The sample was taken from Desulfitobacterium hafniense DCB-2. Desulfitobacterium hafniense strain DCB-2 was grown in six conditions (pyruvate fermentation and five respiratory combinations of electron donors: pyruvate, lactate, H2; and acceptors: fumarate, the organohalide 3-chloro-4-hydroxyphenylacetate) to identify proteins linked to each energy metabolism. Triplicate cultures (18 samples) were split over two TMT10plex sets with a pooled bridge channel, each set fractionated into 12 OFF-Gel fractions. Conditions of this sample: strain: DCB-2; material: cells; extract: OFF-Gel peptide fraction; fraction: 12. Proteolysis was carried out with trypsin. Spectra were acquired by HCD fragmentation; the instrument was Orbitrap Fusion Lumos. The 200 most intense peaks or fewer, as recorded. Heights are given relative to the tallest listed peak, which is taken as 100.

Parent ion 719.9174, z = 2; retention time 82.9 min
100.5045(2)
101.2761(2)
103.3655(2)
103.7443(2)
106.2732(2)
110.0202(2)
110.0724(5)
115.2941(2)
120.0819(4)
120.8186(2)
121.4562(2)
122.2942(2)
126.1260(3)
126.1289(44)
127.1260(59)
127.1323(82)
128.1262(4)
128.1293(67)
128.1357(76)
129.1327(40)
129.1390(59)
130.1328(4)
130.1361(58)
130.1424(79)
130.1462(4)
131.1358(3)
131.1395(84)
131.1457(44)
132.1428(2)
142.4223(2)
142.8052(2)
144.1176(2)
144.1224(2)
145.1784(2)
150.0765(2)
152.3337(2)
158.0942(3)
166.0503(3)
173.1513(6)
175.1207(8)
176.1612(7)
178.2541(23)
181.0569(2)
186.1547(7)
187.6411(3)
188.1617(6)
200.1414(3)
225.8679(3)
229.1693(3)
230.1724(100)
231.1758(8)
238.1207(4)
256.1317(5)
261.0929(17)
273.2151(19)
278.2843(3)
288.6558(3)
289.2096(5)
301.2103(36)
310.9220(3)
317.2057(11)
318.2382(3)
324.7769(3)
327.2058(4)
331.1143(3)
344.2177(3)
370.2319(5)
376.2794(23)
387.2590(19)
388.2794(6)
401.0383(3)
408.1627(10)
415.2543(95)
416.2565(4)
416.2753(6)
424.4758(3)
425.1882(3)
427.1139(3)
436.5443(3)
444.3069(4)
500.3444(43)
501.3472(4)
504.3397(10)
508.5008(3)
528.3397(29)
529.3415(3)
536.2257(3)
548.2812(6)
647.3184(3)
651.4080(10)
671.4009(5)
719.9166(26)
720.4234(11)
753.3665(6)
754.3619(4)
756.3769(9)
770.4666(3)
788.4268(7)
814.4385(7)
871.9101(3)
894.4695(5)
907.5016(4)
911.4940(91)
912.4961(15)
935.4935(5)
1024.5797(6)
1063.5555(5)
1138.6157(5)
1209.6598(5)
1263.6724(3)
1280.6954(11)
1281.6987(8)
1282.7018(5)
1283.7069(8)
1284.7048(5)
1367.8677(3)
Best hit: [TMT6plex]-ANIPM[Dioxidation]FQK[TMT6plex]
Match confidence: 0.90
Alternative assignments: -
Modifications: a TMT 6/10/11-plex tag on the N-terminus, dioxidation on M5 and a TMT 6/10/11-plex tag on K8; Calculated monoisotopic mass: 1437.8056 Da; Precursor error: +10.2 ppm; Intensity explained: 82%; Source protein: ATP-dependent endonuclease of the OLD family-like protein (Dhaf_4449, B8FVQ2); Organism: Desulfitobacterium hafniense; Observed mass: 1437.820 Da
Fragment annotation: 230.1724 = tag ion | 415.2543 = b2 | 911.4940 = y5 | 131.1395 = reporter | 127.1323 = reporter | 130.1424 = reporter | 128.1357 = reporter | 128.1293 = reporter | 127.1260 = reporter | 129.1390 = reporter | 130.1361 = reporter | 131.1457 = reporter | 126.1289 = reporter | 500.3444 = a3 | 129.1327 = reporter | 301.2103 = b1 | 528.3397 = b3 | 719.9166 = parent^2 | 376.2794 = y1 | 387.2590 = a2 | 273.2151 = a1 | 261.0929 = internal PM[Dioxidation] | 912.4961 = y5+i | 720.4234 = parent^2+i | 651.4080 = y3 | 408.1627 = internal PM[Dioxidation]F | 504.3397 = y2 | 231.1758 = tag ion+i | 788.4268 = b5 | 814.4385 = y4 | 1024.5797 = y6 | 1138.6157 = y7 | 894.4695 = y5-NH3 | 935.4935 = b6 | 1063.5555 = b7 | 907.5016 = a6 | 416.2565 = b2+i | 130.1462 = reporter | 128.1262 = reporter | 130.1328 = reporter | 120.0819 = immonium F | 501.3472 = a3+i | 131.1358 = reporter | 529.3415 = b3+i | 126.1260 = reporter | 536.2257 = internal PM[Dioxidation]FQ | 132.1428 = reporter+i